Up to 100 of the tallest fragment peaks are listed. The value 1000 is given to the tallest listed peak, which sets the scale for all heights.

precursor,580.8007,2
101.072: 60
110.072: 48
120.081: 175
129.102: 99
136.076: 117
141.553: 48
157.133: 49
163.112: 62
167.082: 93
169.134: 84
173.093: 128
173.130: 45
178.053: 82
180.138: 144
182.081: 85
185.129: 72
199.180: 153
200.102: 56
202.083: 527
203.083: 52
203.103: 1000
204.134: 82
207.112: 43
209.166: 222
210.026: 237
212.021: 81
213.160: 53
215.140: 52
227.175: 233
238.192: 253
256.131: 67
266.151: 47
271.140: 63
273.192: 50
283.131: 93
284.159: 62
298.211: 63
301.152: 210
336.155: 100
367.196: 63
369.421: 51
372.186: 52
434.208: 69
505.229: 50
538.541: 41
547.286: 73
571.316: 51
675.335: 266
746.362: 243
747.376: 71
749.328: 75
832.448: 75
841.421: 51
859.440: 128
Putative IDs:
1. LAAQYQPSVPS, 98%
Modified residues: none
Elemental formula: C52H81N13O17
Monoisotopic mass: 1159.5873 Da
Error: -0.4 ppm
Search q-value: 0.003
Precursor neutral mass: 1159.587 Da
Interpreted peaks:
203.103,y2
675.335,b6
859.440,b8
136.076,immonium Y
547.286,b5
185.129,b2
271.140,AAQ internal
367.196,b4-NH3
284.159,y3-H2O
101.072,immonium Q
841.421,b8-H2O
157.133,a2

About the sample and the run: The peptides result from digestion with trypsin. The instrument was Q Exactive, and the fragmentation method was HCD.